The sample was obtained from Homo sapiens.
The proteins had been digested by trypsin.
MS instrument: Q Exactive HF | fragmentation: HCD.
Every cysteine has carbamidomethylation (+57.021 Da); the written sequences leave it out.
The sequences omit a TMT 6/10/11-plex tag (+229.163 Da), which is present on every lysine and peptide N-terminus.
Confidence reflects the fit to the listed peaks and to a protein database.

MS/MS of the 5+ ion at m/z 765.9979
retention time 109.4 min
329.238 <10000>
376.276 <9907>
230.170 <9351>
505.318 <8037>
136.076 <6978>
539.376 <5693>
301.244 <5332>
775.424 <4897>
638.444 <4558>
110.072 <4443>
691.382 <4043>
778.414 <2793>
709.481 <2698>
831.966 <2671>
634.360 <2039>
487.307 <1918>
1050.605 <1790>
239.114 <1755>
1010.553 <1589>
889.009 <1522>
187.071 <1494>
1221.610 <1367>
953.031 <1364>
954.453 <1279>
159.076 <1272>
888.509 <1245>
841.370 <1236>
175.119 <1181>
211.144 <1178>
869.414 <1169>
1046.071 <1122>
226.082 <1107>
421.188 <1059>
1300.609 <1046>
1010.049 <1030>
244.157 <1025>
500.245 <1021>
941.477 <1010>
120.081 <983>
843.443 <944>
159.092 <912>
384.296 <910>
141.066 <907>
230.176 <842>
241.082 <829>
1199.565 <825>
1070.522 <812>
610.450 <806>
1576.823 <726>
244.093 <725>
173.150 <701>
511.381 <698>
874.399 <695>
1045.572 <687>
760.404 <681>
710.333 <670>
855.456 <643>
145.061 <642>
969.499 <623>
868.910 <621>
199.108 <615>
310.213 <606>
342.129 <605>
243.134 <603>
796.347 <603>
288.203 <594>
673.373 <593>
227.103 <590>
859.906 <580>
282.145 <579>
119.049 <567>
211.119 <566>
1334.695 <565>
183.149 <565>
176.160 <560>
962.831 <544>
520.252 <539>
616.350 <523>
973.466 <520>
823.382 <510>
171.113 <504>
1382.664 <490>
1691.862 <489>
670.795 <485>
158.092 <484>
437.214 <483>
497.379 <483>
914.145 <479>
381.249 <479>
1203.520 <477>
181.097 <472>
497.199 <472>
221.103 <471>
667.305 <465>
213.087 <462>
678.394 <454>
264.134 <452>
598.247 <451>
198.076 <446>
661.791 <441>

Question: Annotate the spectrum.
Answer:
| m/z | ion |
|---|---|
| 376.28 | y1 +K |
| 505.32 | y2 +E |
| 634.36 | y3 +E |
| 691.38 | y4 +G |
| 778.41 | y5 +S |
| 941.48 | y6 +Y |
| 1070.52 | y7 +E |
| 1199.57 | y8 +E |
| 1300.61 | y9 +T |
| 868.91 | y13++ |
| 329.24 | b1 +V |
| 539.38 | b3 +PL |
| 638.44 | b4 +V |
| 709.48 | b5 +A |
| 1050.61 | b8 +PED |
| 775.42 | b12++ |
| 831.97 | b13++ +I |
| 888.51 | b14++ +I |
| 953.03 | b15++ +E |
| 1010.05 | b16++ +N |
| 1045.57 | b17++ +A |
| 487.31 | y2-H2O |
| 244.16 | y2-H2O++ |
| 616.35 | y3-H2O |
| 673.37 | y4-H2O |
| 760.40 | y5-H2O |
| 710.33 | y10-H2O++ |
| 859.91 | y13-H2O++ |
| 301.24 | a1 |
| 511.38 | a3 |
| 610.45 | a4 |
| 145.06 | SG internal |
| 159.08 | GE-CO internal |
| 171.11 | VA internal |
| 181.10 | PT-H2O internal |
| 183.15 | PL-CO internal |
| 187.07 | GE internal |
| 199.11 | PT internal |
| 211.12 | TH-CO internal |
| 211.14 | PL internal |
| 221.10 | TH-H2O internal |
| 226.08 | EN-H2O internal |
| 227.10 | PE internal |
| 239.11 | TH internal |
| 243.13 | IE internal |
| 244.09 | EN internal |
| 310.21 | PLV internal |
| 342.13 | PED internal |
| 381.25 | PLVA internal |
| 437.21 | PTTH internal |
| 497.20 | HTEE internal |
| 500.25 | DLRD internal |
| 667.31 | PTTHTE internal |
| 110.07 | imm. H |
| 136.08 | imm. Y |
| 230.17 | cleaved tag |
| 869.41 | y13++ M+1 |
| 889.01 | b14++ M+1 |
| 1010.55 | b16++ M+1 |
| 1046.07 | b17++ M+1 |

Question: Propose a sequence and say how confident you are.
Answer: {"VPLVAPEDLRDDIIENAPTTHTEEYSGEEK": "99%"}

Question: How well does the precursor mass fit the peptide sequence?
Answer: The deviation from the calculated m/z of 765.9945 is +4.4 ppm.